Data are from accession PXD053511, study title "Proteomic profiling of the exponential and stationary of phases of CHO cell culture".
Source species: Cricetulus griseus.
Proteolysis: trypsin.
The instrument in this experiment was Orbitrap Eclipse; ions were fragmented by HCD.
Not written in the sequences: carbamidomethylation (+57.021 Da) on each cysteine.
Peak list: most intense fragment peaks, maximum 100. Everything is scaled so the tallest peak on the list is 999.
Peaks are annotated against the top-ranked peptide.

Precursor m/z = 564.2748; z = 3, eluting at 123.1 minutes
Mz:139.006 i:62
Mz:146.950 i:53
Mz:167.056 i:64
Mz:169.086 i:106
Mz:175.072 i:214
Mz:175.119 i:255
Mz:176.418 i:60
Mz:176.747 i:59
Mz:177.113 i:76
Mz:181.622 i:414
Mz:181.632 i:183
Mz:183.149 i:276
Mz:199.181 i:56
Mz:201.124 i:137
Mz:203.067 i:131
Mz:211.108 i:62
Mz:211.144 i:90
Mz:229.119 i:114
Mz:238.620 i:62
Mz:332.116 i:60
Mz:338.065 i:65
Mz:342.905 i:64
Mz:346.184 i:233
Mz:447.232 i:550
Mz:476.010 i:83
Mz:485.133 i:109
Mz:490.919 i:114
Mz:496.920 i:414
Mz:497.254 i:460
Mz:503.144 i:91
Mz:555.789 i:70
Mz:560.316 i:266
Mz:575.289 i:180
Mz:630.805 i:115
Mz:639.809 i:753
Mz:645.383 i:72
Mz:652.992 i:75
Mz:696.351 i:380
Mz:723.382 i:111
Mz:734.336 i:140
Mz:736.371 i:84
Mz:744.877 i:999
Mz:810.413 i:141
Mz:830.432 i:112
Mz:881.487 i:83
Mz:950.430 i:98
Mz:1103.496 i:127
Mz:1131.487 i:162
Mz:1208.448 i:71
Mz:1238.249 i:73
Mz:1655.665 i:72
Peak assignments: y13++ (744.877); y11++ (639.809); y4 (447.232); y13+++ M+1 (497.254); y13+++ (496.920); y12++ (696.351); int(PI-CO) (183.149); y5 (560.316); y1 (175.119); y3 (346.184); a2 (175.072); y7 (810.413); b7 (734.336); b2 (203.067); y11-H2O++ (630.805); y6 (723.382); b9-H2O (950.430); int(PI) (211.144); y13-NH3++ (736.371); y10-NH3++ (555.789)
Sequence: DSPIEAVFSYLTGNR with a sodium ion in place of a proton (+21.982 Da) (unlocalised)
Confidence in the match: 0.90